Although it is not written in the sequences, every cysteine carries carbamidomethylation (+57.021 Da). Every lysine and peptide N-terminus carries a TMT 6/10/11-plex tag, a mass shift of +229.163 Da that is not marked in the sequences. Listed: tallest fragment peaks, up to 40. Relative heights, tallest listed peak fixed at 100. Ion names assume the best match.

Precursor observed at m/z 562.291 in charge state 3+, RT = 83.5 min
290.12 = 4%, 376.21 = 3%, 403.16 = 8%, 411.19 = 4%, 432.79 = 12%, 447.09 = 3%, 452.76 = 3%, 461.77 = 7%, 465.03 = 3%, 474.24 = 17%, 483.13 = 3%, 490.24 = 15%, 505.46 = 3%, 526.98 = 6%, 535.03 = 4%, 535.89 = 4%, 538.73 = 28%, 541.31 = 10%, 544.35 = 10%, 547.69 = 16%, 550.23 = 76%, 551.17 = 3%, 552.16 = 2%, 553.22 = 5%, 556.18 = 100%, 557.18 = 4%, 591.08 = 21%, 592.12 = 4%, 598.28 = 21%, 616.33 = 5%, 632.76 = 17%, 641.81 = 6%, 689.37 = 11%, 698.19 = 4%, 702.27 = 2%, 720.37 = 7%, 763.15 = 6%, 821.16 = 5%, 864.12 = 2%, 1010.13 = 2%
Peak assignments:
mz,ion
290.12,y2
403.16,y3
411.19,y7^2
432.79,b6^2
452.76,y8-H2O^2
461.77,y8^2
474.24,b7-H2O^2
483.13,b7^2
490.24,y4
538.73,b8-H2O^2
547.69,b8^2
556.18,precursor-H2O^3
598.28,b9^2 or b4-H2O
616.33,b4
632.76,b10-H2O^2
641.81,b10^2
689.37,b11-H2O^2
702.27,y6-H2O
720.37,y6
Top hit: TGDIFTTETSIDR 99%
Modified residues: only the fixed ones
Molecular formula: C69[13C]4H118N17[15N]O27
Monoisotopic mass: 1683.8518 Da
Bonds covered: 8 of 12
Protein's organism: Mus musculus
Neutral mass: 1683.851 Da
Stretches of unproven order: T1-I4, D12-R13

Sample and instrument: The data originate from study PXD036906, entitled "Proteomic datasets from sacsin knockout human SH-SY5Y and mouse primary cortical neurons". The sample was taken from Mus musculus. The peptides come from proteins digested with trypsin. Ion dissociation was performed by CID. Fragments were measured at unit resolution, so match them within 0.5 m/z.